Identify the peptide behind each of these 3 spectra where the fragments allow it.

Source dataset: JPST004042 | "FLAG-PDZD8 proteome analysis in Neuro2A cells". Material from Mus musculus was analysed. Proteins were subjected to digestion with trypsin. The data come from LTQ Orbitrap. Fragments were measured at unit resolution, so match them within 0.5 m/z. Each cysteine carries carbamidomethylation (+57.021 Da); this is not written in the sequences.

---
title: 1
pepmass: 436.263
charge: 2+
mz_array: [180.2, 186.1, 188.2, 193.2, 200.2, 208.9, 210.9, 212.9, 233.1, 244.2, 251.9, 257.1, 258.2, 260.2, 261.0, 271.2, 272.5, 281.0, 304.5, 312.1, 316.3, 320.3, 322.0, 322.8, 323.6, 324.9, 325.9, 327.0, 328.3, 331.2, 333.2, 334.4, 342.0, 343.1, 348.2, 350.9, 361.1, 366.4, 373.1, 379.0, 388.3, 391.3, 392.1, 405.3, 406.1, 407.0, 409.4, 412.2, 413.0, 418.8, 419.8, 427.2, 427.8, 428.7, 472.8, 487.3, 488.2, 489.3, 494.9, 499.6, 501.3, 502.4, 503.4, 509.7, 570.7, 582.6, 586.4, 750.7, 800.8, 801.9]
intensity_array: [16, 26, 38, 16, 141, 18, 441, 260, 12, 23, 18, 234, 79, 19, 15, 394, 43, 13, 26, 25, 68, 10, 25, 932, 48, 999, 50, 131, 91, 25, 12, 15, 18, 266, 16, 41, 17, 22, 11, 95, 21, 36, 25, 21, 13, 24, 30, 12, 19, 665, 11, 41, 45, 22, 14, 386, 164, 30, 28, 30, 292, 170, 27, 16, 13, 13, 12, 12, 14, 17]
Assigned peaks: no ion series assigned
Assignment: no peptide assigned

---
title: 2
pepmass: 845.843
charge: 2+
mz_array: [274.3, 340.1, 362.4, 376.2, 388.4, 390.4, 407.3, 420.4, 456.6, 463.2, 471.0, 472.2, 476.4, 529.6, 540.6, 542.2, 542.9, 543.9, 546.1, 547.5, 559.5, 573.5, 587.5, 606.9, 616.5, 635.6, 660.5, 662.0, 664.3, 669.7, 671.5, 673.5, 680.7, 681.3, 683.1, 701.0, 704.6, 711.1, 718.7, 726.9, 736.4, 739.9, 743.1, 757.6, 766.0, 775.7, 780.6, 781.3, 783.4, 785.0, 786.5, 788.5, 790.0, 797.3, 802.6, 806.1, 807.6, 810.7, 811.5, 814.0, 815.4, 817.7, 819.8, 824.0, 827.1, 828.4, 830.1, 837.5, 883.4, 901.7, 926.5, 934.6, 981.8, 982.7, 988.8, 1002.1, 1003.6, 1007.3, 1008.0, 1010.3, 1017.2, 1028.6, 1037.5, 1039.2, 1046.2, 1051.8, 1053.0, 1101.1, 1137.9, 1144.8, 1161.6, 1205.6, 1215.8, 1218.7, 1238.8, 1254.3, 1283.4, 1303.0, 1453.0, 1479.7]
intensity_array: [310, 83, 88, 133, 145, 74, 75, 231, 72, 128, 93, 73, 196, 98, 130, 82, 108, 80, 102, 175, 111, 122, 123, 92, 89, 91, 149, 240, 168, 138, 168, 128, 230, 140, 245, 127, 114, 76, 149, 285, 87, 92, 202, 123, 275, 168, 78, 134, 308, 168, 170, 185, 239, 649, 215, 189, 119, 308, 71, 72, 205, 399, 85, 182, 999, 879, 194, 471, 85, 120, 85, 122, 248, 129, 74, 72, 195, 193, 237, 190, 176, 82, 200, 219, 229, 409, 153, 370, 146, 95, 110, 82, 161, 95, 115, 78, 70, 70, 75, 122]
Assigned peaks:
ion	m/z
prec-H3PO4^2+	797.3
y9	1051.8
y2	274.3
y4	476.4
y13^2+	788.5
y5	547.5
y9 13C	1053.0
y6	660.5
y7^2+	388.4
b5-H3PO4	542.2
Assignment: DLDS[Phospho]EFEDLASDVR (0.65)

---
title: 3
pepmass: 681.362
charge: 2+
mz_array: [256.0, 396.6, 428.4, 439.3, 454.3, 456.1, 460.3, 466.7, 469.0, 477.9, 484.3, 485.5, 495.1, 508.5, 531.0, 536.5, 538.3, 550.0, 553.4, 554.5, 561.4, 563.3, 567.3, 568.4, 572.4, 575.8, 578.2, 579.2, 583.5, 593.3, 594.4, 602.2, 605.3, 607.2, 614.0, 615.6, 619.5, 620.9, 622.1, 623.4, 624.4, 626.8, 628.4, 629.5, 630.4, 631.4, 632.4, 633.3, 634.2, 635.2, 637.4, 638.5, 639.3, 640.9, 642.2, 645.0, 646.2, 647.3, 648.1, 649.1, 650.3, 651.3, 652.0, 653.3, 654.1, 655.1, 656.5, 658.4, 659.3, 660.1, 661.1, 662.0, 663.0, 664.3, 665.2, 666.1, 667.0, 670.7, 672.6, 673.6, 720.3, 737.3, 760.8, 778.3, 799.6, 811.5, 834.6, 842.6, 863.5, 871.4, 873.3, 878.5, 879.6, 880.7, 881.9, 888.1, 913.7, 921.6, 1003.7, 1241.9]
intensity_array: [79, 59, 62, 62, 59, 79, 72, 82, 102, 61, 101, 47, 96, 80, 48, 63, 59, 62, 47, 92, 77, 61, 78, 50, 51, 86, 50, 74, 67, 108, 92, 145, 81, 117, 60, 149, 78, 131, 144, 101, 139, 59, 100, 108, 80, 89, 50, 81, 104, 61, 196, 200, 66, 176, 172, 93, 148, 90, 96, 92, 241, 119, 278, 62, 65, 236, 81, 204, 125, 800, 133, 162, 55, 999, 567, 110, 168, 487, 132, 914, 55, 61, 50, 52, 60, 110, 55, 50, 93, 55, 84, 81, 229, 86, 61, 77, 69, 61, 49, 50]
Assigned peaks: no ion series assigned
Assignment: no peptide assigned